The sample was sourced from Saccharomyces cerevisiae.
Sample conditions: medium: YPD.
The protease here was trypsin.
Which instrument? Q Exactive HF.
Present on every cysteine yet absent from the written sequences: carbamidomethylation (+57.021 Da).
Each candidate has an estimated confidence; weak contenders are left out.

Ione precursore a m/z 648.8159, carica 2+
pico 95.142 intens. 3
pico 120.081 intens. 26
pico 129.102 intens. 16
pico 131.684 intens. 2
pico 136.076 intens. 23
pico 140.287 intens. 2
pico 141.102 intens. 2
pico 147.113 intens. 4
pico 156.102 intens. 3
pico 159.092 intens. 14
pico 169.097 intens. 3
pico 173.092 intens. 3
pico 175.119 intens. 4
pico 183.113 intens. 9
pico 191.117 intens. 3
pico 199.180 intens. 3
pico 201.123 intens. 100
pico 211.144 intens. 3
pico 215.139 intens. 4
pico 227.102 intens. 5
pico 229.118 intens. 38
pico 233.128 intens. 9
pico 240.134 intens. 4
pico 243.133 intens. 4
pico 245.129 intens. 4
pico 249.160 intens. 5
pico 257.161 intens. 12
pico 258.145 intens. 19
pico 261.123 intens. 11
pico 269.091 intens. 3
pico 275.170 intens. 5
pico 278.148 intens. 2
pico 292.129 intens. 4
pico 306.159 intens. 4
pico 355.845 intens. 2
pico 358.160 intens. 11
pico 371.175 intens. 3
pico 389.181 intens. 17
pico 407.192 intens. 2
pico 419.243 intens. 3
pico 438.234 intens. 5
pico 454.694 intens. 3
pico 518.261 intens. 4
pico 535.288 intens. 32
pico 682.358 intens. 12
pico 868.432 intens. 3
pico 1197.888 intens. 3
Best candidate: DLEAWFPYQK
Certainty: high, 99%
Molecular formula: C63H85N13O17; Error: -1.1 ppm; Backbone bonds with an ion: 8 of 9; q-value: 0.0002; Source protein: Serine--tRNA ligase, cytoplasmic (SES1, P07284)
Explained peaks:
- 120.081: immonium F
- 129.102: y1-H2O
- 136.076: immonium Y
- 147.113: y1
- 159.092: immonium W
- 201.123: a2
- 215.139: int(LE-CO)
- 229.118: b2
- 233.128: int(PY-CO)
- 243.133: int(LE)
- 245.129: int(FP)
- 257.161: y2-H2O
- 258.145: y2-NH3
- 261.123: int(PY)
- 275.170: y2
- 292.129: int(YQ)
- 358.160: b3
- 389.181: int(PYQ)
- 438.234: y3
- 518.261: y4-NH3
- 535.288: y4
- 682.358: y5
- 868.432: y6